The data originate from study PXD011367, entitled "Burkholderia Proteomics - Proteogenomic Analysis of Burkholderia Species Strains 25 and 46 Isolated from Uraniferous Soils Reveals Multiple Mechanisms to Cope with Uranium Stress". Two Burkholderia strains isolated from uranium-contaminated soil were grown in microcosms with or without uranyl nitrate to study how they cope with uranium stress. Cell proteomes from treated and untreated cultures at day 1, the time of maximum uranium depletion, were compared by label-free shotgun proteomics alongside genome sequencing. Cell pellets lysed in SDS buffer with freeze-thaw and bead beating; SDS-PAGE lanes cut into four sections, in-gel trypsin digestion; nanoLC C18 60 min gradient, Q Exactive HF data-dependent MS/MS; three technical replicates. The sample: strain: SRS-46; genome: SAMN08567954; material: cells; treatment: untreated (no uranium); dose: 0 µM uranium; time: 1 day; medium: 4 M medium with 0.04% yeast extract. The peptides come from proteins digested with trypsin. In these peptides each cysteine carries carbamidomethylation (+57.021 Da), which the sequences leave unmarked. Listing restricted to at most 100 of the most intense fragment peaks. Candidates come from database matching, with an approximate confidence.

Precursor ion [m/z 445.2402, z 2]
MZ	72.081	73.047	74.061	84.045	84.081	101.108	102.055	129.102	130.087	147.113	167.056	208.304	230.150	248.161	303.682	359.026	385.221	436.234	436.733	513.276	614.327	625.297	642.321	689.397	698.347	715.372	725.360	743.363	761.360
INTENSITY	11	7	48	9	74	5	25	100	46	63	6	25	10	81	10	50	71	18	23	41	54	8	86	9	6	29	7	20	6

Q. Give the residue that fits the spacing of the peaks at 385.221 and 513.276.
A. Subtraction gives 128.055, which matches the residue mass of glutamine (Q) (128.059).

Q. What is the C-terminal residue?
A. K (lysine).

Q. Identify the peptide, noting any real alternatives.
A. RLDQETK (probable, 95%)

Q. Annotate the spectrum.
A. 147.113: y1, 248.161: y2, 385.221: b3, 513.276: b4, 642.321: b5, 743.363: b6, 129.102: y1-H2O, 130.087: y1-NH3, 230.150: y2-H2O, 715.372: y6-H2O, 625.297: b5-NH3, 725.360: b6-H2O, 614.327: a5, 436.234: prec-H2O²⁺, 436.733: prec-NH3²⁺, 74.061: immonium T, 84.045: immonium E-H2O, 84.081: immonium K-NH3, 101.108: immonium K, 102.055: immonium E

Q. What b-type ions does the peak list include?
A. b3, b4, b5 and b6.

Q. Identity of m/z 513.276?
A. m/z 513.276 corresponds to b4, i.e. the first 4 residues (RLDQ), charge 1+.